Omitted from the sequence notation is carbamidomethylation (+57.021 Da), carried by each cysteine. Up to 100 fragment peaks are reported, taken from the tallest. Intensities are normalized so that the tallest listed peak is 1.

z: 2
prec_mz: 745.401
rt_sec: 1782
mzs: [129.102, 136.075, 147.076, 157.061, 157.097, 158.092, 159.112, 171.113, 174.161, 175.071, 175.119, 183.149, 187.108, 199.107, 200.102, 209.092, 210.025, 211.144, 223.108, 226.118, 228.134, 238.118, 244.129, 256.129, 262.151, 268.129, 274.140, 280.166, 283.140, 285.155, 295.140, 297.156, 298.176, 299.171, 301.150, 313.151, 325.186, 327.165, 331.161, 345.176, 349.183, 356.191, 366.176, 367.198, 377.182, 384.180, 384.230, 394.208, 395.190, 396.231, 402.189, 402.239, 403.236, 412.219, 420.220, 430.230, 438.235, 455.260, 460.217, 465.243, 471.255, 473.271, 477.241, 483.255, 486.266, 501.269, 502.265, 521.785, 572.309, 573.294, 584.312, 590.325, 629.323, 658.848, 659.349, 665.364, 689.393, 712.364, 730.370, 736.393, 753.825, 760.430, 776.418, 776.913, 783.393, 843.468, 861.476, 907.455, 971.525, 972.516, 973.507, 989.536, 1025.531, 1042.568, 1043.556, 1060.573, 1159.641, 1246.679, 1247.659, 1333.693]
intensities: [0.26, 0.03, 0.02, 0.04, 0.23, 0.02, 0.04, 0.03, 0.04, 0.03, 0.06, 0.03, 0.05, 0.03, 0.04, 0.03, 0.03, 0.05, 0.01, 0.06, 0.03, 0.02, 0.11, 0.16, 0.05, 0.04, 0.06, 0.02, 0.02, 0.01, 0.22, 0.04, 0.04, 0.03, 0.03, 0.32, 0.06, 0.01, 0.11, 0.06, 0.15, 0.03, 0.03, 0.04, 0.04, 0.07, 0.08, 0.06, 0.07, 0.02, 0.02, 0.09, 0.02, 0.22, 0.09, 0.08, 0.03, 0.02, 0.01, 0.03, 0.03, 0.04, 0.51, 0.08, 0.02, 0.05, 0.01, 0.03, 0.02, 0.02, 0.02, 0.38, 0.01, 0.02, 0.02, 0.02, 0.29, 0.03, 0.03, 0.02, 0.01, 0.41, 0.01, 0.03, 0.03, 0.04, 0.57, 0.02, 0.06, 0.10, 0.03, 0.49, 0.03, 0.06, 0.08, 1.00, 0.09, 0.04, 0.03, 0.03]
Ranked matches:
1. GVSSVAQTAVLGASSR: 99%
PTMs: none | Molecular formula: C61H108N20O23 | Theoretical neutral mass: 1488.7896 Da | Share of listed intensity explained: 81% | Neutral mass: 1488.787 Da
Marked peaks:
129.102  a2
147.076  internal SS-CO
157.061  internal SS-H2O
157.097  b2
158.092  y1-NH3
159.112  internal VS-CO
171.113  internal VA
175.071  internal SS
175.119  y1
187.108  internal VS
200.102  internal AQ
226.118  b3-H2O
244.129  b3
256.129  internal VSS-H2O
262.151  y2
274.140  internal VSS
283.140  internal AQT-H2O
299.171  internal VAQ
301.150  internal AQT
313.151  b4-H2O
331.161  b4
345.176  internal SSVA
349.183  y3
412.219  b5-H2O
420.220  y4
430.230  b5
460.217  y5-NH3
473.271  a6
477.241  y5
483.255  b6-H2O
486.266  y10-H2O^2
501.269  b6
521.785  y11-H2O^2
572.309  y6-H2O
573.294  y6-NH3
590.325  y6
629.323  b7
658.848  y14-NH3^2
659.349  y14-NH3^2 M+1
689.393  y7
712.364  b8-H2O
730.370  b8
736.393  precursor-H2O^2
760.430  y8
783.393  b9-H2O
843.468  y9-H2O
861.476  y9
971.525  y10-H2O
972.516  y10-NH3
989.536  y10
1042.568  y11-H2O
1043.556  y11-NH3
1060.573  y11
1159.641  y12
1246.679  y13

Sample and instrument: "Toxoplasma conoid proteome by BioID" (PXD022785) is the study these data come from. The sample originates from Toxoplasma gondii RH. Sample conditions: strain: RH Δku80 TATi; material: tachyzoites; treatment: biotin; dose: 150 µM; time: 24 h; medium: ED1 medium in human foreskin fibroblasts; extract: streptavidin pulldown. Digested with trypsin. Note that the instrument was Q Exactive.